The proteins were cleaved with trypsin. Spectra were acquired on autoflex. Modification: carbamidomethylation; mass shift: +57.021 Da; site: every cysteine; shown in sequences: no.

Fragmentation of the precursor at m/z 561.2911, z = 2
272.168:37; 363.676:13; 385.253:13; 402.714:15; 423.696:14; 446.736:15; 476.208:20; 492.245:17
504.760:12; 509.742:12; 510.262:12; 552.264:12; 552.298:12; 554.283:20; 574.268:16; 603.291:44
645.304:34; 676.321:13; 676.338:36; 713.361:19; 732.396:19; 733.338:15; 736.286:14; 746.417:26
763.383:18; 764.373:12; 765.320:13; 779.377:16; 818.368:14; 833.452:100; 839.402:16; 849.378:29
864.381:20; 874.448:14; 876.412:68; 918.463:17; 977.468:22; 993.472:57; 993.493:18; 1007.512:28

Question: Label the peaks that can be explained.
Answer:
y7: 746.417
y8: 833.452
y9: 993.493
b6: 603.291
b8: 876.412
precursor-H2O++: 552.298

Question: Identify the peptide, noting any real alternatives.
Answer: KCSGVACLVK, probability 0.99

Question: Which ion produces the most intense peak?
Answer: The annotation at m/z 833.452 is y8, which stands for the last 8 residues (SGVACLVK), charge 1+.